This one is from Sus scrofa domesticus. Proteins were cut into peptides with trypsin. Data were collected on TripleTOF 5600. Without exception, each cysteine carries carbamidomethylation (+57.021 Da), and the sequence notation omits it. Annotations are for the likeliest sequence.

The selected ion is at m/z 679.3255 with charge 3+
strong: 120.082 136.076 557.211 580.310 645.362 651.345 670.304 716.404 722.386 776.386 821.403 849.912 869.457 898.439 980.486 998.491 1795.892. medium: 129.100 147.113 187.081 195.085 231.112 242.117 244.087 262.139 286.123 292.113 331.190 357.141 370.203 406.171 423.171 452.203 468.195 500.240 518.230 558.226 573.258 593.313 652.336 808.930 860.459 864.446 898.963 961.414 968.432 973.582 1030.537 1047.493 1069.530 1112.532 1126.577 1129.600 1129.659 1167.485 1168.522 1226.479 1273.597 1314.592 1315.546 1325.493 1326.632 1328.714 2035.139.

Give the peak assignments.
120.082  F immonium
129.100  y1-H2O
136.076  Y immonium
147.113  y1
357.141  internal PGSD
406.171  internal AGYN
580.310  y5
651.345  y6
722.386  y7
821.403  y15^2+
849.912  y16^2+
869.457  y8
898.439  y17^2+
980.486  y9-H2O
998.491  y9
1126.577  y10
1314.592  b12
1795.892  y17

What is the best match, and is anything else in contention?
(-17.03)-QEPGSDAEIKEFAAGYNVK, 99%

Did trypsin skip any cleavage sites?
Yes, 1; the enzyme did not cut after K10.